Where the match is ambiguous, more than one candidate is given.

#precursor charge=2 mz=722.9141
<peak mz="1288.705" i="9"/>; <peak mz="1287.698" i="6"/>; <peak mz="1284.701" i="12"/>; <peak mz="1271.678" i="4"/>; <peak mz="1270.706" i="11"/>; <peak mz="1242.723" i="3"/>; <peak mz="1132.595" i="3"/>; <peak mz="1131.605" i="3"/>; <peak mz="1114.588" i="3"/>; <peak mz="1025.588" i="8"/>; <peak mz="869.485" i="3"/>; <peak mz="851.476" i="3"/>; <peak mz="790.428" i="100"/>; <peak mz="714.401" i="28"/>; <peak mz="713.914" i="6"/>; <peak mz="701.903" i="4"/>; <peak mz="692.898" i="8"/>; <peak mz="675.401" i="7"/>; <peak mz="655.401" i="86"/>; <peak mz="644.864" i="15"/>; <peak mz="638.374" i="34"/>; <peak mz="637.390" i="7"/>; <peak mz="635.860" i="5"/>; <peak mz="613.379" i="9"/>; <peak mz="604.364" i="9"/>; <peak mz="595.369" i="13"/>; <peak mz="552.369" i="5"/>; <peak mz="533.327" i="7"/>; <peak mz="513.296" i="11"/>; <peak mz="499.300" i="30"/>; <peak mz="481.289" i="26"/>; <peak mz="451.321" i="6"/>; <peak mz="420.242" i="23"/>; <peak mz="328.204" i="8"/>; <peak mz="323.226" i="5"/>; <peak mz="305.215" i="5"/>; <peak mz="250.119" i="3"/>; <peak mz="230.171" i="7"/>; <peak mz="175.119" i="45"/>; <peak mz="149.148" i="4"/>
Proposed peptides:
- [TMTpro]-DLAADPLNRR (secure)
Mods: a TMTpro tag on the N-terminus
Molecular formula: C55[13C]7H106N18[15N]2O19
Theoretical neutral mass: 1443.8119 Da
Explained intensity: 72%
Cleavages seen: 6 of 9
Protein's organism: Mus musculus
Observed mass: 1443.814 Da
Interpreted peaks:
m/z 175.119: y1
m/z 305.215: cleaved tag
m/z 328.204: y5^2
m/z 420.242: b1
m/z 481.289: PLNR internal
m/z 513.296: y9^2
m/z 533.327: b2
m/z 604.364: b3
m/z 635.860: b9^2
m/z 638.374: y5-17
m/z 655.401: y5
m/z 675.401: b4
m/z 713.914: parent-18^2
m/z 714.401: parent-17^2
m/z 790.428: b5
m/z 1025.588: y9
m/z 1242.723: a9
m/z 1270.706: b9

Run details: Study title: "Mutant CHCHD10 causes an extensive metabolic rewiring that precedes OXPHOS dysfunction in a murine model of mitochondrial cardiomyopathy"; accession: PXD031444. The biological material was derived from Mus musculus. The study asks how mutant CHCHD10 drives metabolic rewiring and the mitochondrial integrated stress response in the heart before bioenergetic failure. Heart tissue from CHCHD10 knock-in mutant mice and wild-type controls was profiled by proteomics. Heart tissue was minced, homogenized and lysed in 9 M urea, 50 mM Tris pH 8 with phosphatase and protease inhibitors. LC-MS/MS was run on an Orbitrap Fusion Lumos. For digestion, trypsin was used. The peptide ions were fragmented by HCD; the mass spectrometer was Orbitrap Fusion Lumos.